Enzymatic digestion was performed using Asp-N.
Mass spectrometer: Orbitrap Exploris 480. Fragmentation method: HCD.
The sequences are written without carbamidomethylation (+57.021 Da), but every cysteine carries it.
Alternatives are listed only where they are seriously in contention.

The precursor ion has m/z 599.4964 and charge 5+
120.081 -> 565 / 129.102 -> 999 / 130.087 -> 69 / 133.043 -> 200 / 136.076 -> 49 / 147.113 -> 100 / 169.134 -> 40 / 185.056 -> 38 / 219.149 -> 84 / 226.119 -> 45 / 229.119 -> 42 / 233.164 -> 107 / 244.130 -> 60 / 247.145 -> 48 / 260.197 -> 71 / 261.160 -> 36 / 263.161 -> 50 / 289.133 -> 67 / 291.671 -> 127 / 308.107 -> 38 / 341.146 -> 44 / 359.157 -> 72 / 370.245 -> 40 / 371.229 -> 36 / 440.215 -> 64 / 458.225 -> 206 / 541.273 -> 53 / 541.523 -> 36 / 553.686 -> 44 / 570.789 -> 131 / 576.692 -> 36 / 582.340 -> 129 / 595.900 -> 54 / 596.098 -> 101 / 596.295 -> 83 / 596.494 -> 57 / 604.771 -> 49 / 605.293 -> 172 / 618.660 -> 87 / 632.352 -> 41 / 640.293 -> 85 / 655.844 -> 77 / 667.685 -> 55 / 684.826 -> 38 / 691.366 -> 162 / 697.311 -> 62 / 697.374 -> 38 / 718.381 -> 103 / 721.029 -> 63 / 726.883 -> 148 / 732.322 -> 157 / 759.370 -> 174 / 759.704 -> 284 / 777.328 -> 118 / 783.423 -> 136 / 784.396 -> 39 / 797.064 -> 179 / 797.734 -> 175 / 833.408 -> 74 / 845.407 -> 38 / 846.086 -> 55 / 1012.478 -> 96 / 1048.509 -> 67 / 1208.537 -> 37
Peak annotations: 147.11 = y1, 260.20 = y2, 263.16 = y4²⁺, 582.34 = y5, 291.67 = y5²⁺, 784.40 = y7, 1012.48 = y9, 570.79 = y10²⁺, 655.84 = y12²⁺, 691.37 = y13²⁺, 726.88 = y14²⁺, 783.42 = y15²⁺, 618.66 = y17³⁺, 667.69 = y18³⁺, 721.03 = y19³⁺, 759.37 = y20³⁺, 797.06 = y21³⁺, 846.09 = y22³⁺, 359.16 = b3, 458.23 = b4, 605.29 = b5, 718.38 = b6, 833.41 = b7, 129.10 = y1-H2O, 130.09 = y1-NH3, 370.25 = y3-H2O, 371.23 = y3-NH3, 341.15 = b3-H2O, 440.22 = b4-H2O, 595.90 = p-H2O⁵⁺, 596.10 = p-NH3⁵⁺, 219.15 = internal-VF-CO, 229.12 = internal-LD, 233.16 = internal-FL-CO, 244.13 = internal-DK, 247.15 = internal-VF, 261.16 = internal-FL, 289.13 = internal-CK, 308.11 = internal-CF, 120.08 = imm(F), 133.04 = imm(C(cam)), 596.30 = p-NH3⁵⁺ 13C, 596.49 = p-NH3⁵⁺ 13C2, 759.70 = y20³⁺ 13C
First choice: DDKVFLDCFCKIAAGIKNNSN[Deamidated]GHQLK
Certainty: 0.98
Alternative assignments: n/a
Modifications: deamidation on N21 | Formula: C129H205N37O41S2 | Calculated monoisotopic mass: 2992.4535 Da | Precursor mass error: -2.6 ppm | Bonds covered: 18 of 25 | Precursor neutral mass: 2992.446 Da | Residues whose order the peaks leave open: D1-K3, C10-K11, G15-I16, S20-N21, H23-Q24